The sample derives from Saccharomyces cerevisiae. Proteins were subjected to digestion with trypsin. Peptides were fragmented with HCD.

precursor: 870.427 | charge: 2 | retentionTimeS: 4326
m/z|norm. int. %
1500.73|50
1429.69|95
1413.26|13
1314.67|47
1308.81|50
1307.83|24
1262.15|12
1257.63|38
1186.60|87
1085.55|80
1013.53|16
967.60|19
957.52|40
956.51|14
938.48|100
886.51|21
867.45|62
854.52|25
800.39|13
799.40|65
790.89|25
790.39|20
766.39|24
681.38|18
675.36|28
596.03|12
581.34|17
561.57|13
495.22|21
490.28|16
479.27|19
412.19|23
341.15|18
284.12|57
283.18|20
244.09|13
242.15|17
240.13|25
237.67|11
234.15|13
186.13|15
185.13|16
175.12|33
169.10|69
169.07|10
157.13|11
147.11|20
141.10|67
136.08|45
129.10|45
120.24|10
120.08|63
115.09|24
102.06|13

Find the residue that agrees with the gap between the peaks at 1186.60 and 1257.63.
Taking the difference yields 71.03, in agreement with alanine (A), residue mass 71.04.

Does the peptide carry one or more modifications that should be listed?
Yes. Modification(s): deamidation on N5.

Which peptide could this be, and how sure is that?
  AAPAN[Deamidated]GATFATFELAMR (99%)

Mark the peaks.
y1+ = 175.12, y4+ = 490.28, y6+ = 766.39, y7+ = 867.45, y8+ = 938.48, y9+ = 1085.55, y10+ = 1186.60, y11+ = 1257.63, y12+ = 1314.67, y13+ = 1429.69, y14+ = 1500.73, y15++ = 799.40, b3+ = 240.13, y15-H2O++ = 790.39, y15-NH3++ = 790.89, a2+ = 115.09, internal-AP-CO = 141.10, internal-LA-CO = 157.13, internal-AP = 169.10, internal-LA = 185.13, internal-AN[Deamidated]G = 244.09, internal-PAN[Deamidated] = 284.12, internal-PAN[Deamidated]G = 341.15, internal-PAN[Deamidated]GA = 412.19, imm(E) = 102.06, imm(F) = 120.08

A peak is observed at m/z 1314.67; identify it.
Ion: y12+. m/z: 1314.67. Corresponds to the last 12 residues (GATFATFELAMR), charge 1+.

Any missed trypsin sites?
Count: 0.

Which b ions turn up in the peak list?
b3.